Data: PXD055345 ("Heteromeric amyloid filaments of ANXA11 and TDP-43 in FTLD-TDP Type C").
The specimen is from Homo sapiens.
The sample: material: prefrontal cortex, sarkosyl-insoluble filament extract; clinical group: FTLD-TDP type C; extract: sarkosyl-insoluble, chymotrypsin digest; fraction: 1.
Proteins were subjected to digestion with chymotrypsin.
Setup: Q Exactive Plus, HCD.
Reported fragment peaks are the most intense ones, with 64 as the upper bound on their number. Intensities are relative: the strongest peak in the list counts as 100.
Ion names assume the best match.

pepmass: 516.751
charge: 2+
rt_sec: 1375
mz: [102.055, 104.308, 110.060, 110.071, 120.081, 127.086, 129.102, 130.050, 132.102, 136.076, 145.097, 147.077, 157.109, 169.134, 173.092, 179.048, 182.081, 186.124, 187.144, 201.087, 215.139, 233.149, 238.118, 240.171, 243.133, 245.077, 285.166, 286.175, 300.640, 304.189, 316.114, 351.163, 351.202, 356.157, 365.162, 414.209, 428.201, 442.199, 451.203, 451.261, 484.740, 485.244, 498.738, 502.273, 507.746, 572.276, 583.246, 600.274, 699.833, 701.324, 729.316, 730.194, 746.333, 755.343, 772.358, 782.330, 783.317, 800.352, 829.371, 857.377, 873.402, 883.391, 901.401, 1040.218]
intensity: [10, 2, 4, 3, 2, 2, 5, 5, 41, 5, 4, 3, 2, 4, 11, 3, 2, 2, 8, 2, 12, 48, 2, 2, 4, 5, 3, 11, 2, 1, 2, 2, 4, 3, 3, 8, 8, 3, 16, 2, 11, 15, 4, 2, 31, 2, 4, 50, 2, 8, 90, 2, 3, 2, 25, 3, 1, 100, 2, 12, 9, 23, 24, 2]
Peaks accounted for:
m/z 800.35: b7
m/z 729.32: b6
m/z 600.27: b5
m/z 233.15: y2
m/z 132.10: y1
m/z 507.75: prec-H2O++
m/z 772.36: a7
m/z 901.40: b8
m/z 883.39: b8-H2O
m/z 451.20: b8++
m/z 485.24: b4
m/z 215.14: y2-H2O
m/z 286.18: y3-H2O
m/z 173.09: internal-AT
m/z 102.06: imm(E)
m/z 873.40: a8
m/z 414.21: b3
m/z 701.32: a6
m/z 245.08: internal-DE
m/z 583.25: b5-NH3
m/z 145.10: internal-AT-CO
m/z 285.17: b2
m/z 442.20: b8-H2O++
m/z 356.16: b6-H2O++
m/z 365.16: b6++
m/z 300.64: b5++
m/z 201.09: internal-EA
m/z 572.28: a5
m/z 316.11: internal-EAD
m/z 304.19: y3
Top hit: RQEADEATL
Reliability: 99%
Alternative assignments: none
Monoisotopic mass: 1031.4884 Da
Intensity explained: 83%
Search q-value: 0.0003
Source protein: Glial fibrillary acidic protein (GFAP, P14136)
Protein positions: 173-181
Protein's organism: Homo sapiens
Residues the ladder does not order: R1-Q2